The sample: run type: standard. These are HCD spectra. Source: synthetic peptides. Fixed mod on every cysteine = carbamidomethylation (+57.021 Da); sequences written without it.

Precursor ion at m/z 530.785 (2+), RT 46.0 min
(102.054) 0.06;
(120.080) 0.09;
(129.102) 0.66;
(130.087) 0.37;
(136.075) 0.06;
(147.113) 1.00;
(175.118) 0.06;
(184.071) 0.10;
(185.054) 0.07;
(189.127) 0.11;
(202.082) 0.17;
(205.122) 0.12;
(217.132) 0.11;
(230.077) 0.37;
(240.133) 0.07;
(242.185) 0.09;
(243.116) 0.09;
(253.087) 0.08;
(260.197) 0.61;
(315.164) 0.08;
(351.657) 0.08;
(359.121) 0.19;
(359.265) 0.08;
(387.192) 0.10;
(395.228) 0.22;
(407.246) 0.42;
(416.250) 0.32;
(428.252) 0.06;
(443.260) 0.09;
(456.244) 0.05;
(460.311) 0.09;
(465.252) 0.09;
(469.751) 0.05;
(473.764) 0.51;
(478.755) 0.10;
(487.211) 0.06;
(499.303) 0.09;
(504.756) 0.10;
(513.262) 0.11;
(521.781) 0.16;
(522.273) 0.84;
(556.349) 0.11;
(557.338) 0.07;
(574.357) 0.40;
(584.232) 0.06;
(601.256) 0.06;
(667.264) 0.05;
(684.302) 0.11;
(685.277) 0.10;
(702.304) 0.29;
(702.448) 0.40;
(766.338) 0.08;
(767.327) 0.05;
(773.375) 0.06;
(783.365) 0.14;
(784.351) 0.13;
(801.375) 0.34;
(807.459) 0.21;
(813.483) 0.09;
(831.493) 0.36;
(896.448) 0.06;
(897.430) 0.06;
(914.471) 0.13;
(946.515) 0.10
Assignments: 147.11 -> y1+, 260.20 -> y2+, 359.27 -> y3+, 460.31 -> y4+, 574.36 -> y5+, 702.45 -> y6+, 831.49 -> y7+, 416.25 -> y7++, 946.52 -> y8+, 473.76 -> y8++, 230.08 -> b2+, 359.12 -> b3+, 487.21 -> b4+, 601.26 -> b5+, 702.30 -> b6+, 351.66 -> b6++, 801.38 -> b7+, 129.10 -> y1-H2O+, 130.09 -> y1-NH3+, 242.19 -> y2-H2O+, 556.35 -> y5-H2O+, 813.48 -> y7-H2O+, 407.25 -> y7-H2O++, 465.25 -> y8-NH3++, 584.23 -> b5-NH3+, 684.30 -> b6-H2O+, 685.28 -> b6-NH3+, 783.37 -> b7-H2O+, 784.35 -> b7-NH3+, 896.45 -> b8-H2O+, 897.43 -> b8-NH3+, 202.08 -> a2+, 773.38 -> a7+, 521.78 -> parent-H2O++, 522.27 -> parent-NH3++, 315.16 -> internal NTV, 428.25 -> internal NTVI, 443.26 -> internal KNTV, 102.05 -> imm(E)
Best match: NDEKNTVIK
Probability correct: 0.99
Other candidates: -
Modified residues: none
Molecular formula: C44H77N13O17
Residues whose order the peaks leave open: none